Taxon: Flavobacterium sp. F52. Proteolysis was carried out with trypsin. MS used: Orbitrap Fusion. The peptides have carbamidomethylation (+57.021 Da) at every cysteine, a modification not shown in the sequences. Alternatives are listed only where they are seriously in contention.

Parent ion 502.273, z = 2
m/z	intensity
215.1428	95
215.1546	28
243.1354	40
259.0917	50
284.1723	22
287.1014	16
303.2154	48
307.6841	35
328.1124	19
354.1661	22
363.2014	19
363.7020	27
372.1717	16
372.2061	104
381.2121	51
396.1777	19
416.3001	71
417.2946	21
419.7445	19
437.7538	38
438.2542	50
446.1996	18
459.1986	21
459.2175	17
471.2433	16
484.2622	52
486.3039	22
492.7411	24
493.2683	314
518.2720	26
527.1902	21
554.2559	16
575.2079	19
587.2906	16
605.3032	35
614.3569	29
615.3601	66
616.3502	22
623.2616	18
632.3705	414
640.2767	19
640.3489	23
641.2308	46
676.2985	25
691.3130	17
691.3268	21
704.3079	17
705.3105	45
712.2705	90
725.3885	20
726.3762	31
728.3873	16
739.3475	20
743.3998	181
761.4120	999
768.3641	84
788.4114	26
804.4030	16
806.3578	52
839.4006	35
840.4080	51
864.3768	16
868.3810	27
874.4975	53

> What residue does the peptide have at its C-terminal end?
Arginine, symbol R.

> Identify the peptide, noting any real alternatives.
  EIEESLKR 95%

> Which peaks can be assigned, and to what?
761.4120: y6, 632.3705: y5, 493.2683: p-H2O^2, 743.3998: y6-H2O, 372.2061: y6-H2O^2, 215.1428: a2, 416.3001: y3, 874.4975: y7, 381.2121: y6^2, 259.0917: internal EE, 303.2154: y2, 243.1354: b2, 437.7538: y7^2, 307.6841: y5-H2O^2, 614.3569: y5-H2O, 354.1661: b3-H2O, 486.3039: y4-NH3, 372.1717: b3

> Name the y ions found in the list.
y2, y3, y5, y6 and y7.

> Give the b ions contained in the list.
b2 and b3.

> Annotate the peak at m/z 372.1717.
The signal at m/z 372.1717 corresponds to b3, namely the first 3 residues (EIE), charge 1+.

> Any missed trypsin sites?
1 missed: after K7.